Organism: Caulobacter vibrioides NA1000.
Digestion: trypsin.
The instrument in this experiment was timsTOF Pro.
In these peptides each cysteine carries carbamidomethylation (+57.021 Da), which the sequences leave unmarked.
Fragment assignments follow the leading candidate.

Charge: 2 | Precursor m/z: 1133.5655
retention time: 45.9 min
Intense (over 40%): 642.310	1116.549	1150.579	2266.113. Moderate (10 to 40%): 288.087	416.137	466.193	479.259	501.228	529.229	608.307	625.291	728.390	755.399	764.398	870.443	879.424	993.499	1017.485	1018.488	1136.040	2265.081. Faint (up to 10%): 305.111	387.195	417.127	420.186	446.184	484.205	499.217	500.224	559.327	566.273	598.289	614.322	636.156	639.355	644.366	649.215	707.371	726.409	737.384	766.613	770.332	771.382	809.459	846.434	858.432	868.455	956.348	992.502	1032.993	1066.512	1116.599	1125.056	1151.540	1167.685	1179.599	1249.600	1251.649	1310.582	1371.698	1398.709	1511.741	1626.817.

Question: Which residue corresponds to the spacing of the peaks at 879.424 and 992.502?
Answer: Gap of 113.078 observed, consistent with residue mass 113.084 for leucine or isoleucine (L/I).

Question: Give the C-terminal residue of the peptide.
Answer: Lysine, symbol K.

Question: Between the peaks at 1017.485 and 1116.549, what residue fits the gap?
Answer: With a residue mass of 99.068, valine (V) matches the gap of 99.064.

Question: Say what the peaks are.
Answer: 288.087 is b3 | 416.137 is b4 | 479.259 is y5 | 501.228 is a5 | 529.229 is b5 | 608.307 is y6 | 625.291 is b6-NH3 | 642.310 is b6 | 707.371 is y7 | 737.384 is b7-H2O | 755.399 is b7 | 764.398 is y8 | 879.424 is y9 | 992.502 is y10 | 1017.485 is b9 | 1018.488 is b9 isotope | 1116.549 is b10 | 1125.056 is parent-NH3++ | 1150.579 is y12 | 1511.741 is y15

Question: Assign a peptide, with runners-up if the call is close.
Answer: DGDQLLIDFVGTIDGVEFAGGK (prob. 0.99)

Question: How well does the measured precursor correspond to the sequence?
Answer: Using the theoretical m/z of 1133.5655, one obtains an error of 0.0 ppm.

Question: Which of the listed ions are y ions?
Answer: y5, y6, y7, y8, y9, y10, y12 and y15.

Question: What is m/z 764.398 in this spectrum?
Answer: What appears at m/z 764.398 is y8, namely the last 8 residues (GVEFAGGK), charge 1+.

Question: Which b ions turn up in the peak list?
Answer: b3, b4, b5, b6, b7, b9 and b10.